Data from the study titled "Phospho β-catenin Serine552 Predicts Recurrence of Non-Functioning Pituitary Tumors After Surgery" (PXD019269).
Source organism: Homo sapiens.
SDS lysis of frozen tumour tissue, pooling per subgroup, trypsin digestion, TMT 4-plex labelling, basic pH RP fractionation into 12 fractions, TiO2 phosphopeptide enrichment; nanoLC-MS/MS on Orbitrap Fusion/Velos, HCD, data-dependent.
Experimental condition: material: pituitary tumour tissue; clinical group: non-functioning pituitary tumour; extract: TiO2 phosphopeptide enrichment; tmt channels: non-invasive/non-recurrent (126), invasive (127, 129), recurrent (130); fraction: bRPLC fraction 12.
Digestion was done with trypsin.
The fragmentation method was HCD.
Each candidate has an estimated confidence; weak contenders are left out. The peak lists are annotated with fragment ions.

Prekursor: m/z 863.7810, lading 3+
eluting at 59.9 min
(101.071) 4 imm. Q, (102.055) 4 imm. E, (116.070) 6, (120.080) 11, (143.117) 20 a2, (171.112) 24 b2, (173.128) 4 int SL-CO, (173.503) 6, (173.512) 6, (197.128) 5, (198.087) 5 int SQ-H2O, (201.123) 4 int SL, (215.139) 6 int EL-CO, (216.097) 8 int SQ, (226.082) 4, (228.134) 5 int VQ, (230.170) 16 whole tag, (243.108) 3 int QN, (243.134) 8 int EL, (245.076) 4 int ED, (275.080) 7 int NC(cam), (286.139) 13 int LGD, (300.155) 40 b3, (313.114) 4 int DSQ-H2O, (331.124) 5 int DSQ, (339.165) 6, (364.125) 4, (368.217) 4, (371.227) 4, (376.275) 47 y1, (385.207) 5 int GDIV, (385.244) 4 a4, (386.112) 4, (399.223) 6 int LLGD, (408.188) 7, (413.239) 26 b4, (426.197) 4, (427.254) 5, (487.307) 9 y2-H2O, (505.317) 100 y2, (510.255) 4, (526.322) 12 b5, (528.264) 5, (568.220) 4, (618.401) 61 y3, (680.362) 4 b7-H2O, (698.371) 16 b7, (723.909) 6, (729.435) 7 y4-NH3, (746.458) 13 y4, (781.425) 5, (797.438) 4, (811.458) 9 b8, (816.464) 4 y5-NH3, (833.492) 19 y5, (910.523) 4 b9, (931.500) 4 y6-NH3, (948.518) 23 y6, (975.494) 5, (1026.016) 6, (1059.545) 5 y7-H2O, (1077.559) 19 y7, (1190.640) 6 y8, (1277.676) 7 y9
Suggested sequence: AVELLGDIVQNC(cam)SLEDSQIEK(tmt)
Conf.: 0.99
Not ruled out: -
Modified residues: carbamidomethylation on C12 and a TMT 6/10/11-plex tag on K21; Theoretical neutral mass: 2588.3206 Da; Explained intensity: 84%; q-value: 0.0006; From protein: Cytochrome b-c1 complex subunit 1, mitochondrial (UQCRC1, P31930); Residues: 143-163; Species: Homo sapiens